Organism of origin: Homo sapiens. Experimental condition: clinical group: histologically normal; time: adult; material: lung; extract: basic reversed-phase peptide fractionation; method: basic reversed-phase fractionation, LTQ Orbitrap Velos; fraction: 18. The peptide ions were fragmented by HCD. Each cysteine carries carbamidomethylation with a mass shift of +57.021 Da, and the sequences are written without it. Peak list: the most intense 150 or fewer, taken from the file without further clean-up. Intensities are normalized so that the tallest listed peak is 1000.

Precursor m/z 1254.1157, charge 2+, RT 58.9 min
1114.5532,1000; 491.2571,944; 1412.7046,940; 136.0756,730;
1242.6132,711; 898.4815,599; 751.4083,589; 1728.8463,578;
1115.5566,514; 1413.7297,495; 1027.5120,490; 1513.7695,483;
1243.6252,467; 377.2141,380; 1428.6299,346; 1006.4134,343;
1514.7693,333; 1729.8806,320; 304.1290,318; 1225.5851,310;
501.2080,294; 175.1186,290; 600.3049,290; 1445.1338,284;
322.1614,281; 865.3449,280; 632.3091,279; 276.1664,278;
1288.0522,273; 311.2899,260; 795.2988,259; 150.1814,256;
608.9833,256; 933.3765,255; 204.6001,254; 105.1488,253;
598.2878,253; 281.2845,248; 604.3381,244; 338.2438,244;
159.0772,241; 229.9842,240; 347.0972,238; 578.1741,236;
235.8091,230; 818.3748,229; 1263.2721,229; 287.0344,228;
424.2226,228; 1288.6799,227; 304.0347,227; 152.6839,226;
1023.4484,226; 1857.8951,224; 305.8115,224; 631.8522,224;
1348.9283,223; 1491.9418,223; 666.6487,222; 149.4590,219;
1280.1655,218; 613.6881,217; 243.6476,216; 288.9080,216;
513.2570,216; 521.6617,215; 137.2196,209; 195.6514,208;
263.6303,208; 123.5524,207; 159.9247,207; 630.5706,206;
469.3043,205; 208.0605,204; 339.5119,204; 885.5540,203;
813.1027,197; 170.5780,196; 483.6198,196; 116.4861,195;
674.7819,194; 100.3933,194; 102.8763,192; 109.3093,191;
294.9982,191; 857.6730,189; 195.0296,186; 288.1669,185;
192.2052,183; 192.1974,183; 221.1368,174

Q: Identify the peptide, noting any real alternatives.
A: SAYGTGLEGGTTGIQSEFFINTTR (prob. 0.99)

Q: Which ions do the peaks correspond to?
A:
* 136.0756 = immonium Y
* 159.0772 = b_2
* 175.1186 = y_1
* 276.1664 = y_2
* 304.1290 = b_3-H2O
* 377.2141 = y_3
* 491.2571 = y_4
* 604.3381 = y_5
* 632.3091 = b_7-H2O
* 751.4083 = y_6
* 818.3748 = b_9-H2O
* 898.4815 = y_7
* 1027.5120 = y_8
* 1114.5532 = y_9
* 1115.5566 = y_9 M+1
* 1225.5851 = y_10-NH3
* 1242.6132 = y_10
* 1243.6252 = y_10 M+1
* 1412.7046 = y_12
* 1513.7695 = y_13
* 1514.7693 = y_13 M+1
* 1728.8463 = y_16
* 1857.8951 = y_17